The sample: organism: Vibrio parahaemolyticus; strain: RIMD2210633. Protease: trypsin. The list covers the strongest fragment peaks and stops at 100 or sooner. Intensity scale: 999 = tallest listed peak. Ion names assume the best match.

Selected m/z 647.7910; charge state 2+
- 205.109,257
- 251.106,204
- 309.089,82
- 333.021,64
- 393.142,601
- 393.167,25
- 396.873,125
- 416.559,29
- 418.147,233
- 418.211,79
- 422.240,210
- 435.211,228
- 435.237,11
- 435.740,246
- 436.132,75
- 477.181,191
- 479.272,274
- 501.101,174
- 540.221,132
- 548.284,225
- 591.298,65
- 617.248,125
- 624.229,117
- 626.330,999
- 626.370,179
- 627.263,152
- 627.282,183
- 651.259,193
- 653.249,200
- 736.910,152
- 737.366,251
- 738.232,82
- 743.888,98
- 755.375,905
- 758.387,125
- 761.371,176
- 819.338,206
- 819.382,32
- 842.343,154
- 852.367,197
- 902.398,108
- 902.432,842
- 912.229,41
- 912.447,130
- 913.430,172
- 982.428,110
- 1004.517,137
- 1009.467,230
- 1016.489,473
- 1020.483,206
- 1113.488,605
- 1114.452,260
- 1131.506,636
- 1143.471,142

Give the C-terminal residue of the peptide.
Lysine, symbol K.

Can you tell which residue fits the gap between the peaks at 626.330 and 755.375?
They sit 129.045 apart, and that matches glutamate (E) (residue mass 129.043).

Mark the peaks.
422.240 -> y4, 626.330 -> y6, 755.375 -> y7, 902.432 -> y8, 1016.489 -> y9, 1131.506 -> y10, 393.142 -> b3, 737.366 -> y7-H2O, 1113.488 -> y10-H2O, 251.106 -> a2

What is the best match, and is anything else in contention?
YDNFEFGGAFK - 99%